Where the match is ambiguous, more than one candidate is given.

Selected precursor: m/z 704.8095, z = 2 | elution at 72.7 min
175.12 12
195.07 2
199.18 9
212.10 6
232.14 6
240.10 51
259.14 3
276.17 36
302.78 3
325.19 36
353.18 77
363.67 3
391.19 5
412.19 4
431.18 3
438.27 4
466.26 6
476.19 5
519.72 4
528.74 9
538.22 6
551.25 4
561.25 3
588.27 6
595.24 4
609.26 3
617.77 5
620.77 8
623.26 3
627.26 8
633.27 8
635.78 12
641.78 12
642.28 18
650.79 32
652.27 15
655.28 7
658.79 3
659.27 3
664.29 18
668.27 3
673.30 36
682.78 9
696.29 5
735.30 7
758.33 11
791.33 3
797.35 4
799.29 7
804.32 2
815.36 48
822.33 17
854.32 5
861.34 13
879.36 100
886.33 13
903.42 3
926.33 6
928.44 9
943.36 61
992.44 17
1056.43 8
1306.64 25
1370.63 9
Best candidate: (-17.03)-QQLLGSM(+15.99)NM(+15.99)DTR (0.99)
Formula: C55H93N17O22S2
Precursor error: -5.5 ppm
Cleavages seen: 10 of 11
Precursor neutral mass: 1407.604 Da
Residues whose order the peaks leave open: Q1-Q2
Fragment matches:
175.12 12 y1
195.07 2 unknown
199.18 9 unknown
212.10 6 a2
232.14 6 unknown
240.10 51 b2
259.14 3 y2-NH3
276.17 36 y2
302.78 3 unknown
325.19 36 a3
353.18 77 b3
363.67 3 unknown
391.19 5 y3
412.19 4 unknown
431.18 3 unknown
438.27 4 a4
466.26 6 b4
476.19 5 unknown
519.72 4 y9-H2O++
528.74 9 unknown
538.22 6 y4
551.25 4 unknown
561.25 3 unknown
588.27 6 y5-CH4SO
595.24 4 unknown
609.26 3 unknown
617.77 5 unknown
620.77 8 unknown
623.26 3 unknown
627.26 8 unknown
633.27 8 unknown
635.78 12 unknown
641.78 12 unknown
642.28 18 unknown
650.79 32 unknown
652.27 15 y5
655.28 7 unknown
658.79 3 unknown
659.27 3 unknown
664.29 18 unknown
668.27 3 unknown
673.30 36 unknown
682.78 9 unknown
696.29 5 p-NH3++
735.30 7 y6-CH4SO
758.33 11 unknown
791.33 3 unknown
797.35 4 unknown
799.29 7 y6
804.32 2 unknown
815.36 48 unknown
822.33 17 y7-CH4SO
854.32 5 unknown
861.34 13 unknown
879.36 100 y8-CH4SO
886.33 13 y7
903.42 3 unknown
926.33 6 y8-NH3
928.44 9 unknown
943.36 61 y8
992.44 17 y9-CH4SO
1056.43 8 y9
1306.64 25 unknown
1370.63 9 unknown

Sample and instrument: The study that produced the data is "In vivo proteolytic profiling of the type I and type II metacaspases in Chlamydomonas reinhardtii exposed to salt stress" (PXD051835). Derived from Chlamydomonas reinhardtii. The digest was prepared with trypsin. Measurements were performed with Q Exactive HF as the instrument.